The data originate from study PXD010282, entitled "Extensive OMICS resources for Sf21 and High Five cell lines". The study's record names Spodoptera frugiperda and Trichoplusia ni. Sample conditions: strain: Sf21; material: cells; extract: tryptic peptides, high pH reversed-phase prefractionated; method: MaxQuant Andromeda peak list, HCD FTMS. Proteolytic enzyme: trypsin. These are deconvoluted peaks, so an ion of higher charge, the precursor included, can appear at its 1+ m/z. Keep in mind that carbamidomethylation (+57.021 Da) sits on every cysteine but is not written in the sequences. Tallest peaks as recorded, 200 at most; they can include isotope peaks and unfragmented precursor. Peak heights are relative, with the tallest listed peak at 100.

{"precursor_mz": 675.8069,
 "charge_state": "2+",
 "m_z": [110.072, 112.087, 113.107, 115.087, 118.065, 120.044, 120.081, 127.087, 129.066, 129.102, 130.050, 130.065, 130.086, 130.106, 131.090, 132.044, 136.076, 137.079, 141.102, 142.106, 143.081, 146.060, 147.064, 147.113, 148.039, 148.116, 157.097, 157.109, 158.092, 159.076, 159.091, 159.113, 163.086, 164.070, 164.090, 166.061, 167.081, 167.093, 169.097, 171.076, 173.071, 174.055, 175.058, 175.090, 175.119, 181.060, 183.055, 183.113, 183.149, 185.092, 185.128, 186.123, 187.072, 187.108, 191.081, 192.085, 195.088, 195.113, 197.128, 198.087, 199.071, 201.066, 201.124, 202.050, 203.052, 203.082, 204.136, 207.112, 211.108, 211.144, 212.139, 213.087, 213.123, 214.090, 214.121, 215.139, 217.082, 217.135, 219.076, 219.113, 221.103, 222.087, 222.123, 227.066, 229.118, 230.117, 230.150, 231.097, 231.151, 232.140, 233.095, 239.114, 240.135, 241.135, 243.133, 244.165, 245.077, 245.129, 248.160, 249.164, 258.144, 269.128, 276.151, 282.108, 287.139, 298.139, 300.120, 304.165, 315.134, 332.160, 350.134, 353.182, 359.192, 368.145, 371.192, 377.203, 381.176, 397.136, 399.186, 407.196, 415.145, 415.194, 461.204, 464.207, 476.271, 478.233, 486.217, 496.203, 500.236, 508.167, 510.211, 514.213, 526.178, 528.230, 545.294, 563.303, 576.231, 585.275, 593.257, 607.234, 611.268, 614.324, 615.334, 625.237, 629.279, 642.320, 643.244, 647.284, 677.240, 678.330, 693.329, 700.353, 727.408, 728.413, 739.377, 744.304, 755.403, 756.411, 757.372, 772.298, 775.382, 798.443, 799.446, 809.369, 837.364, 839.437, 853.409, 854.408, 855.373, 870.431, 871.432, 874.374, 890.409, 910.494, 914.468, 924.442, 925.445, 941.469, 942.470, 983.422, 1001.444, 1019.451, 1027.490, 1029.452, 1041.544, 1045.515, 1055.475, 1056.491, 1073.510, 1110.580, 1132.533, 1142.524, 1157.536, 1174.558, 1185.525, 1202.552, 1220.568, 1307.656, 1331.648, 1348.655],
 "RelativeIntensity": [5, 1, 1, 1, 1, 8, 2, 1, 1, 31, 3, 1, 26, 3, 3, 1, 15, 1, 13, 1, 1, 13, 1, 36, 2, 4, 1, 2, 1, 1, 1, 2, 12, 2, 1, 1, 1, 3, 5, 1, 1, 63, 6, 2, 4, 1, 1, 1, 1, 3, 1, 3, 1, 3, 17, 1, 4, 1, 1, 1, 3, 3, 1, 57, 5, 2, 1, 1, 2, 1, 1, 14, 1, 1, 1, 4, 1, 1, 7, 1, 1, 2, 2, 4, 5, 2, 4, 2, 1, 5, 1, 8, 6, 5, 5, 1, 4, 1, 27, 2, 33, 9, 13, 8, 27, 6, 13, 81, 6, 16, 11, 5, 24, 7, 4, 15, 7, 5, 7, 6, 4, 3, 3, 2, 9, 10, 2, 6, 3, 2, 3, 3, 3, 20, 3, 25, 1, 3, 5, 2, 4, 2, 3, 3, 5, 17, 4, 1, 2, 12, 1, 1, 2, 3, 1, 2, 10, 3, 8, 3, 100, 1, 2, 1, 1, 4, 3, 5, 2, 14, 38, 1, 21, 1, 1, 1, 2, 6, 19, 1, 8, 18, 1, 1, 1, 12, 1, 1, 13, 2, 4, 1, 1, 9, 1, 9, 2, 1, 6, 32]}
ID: W[+31.9898]LEDPDSVETK
Certainty: good, 90%
Mass error: +0.4 ppm
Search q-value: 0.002
Observed mass: 1349.599 Da
Order taken from the database: none
Peak assignments: y1-H2O 129.102; y1-NH3 130.086; y1-NH3 M+1 131.090; y1 147.113; y1 M+1 148.116; imm(W) 159.091; a1 191.081; a1 M+1 192.085; y2-H2O 230.150; y2-H2O M+1 231.151; y2 248.160; y2 M+1 249.164; int(PDS-H2O) 282.108; int(PDS) 300.120; a2 304.165; b2 332.160; y3-H2O 359.192; y3 377.203; int(PDSV) 399.186; int(DPDS) 415.145; b3 461.204; y4 476.271; int(PDSVE) 528.230; y5-H2O 545.294; y5 563.303; b4 576.231; int(PDSVET) 629.279; y6 678.330; y7-H2O 757.372; y7 775.382; y8 890.409; y9-H2O 1001.444; y9 1019.451; y10 1132.533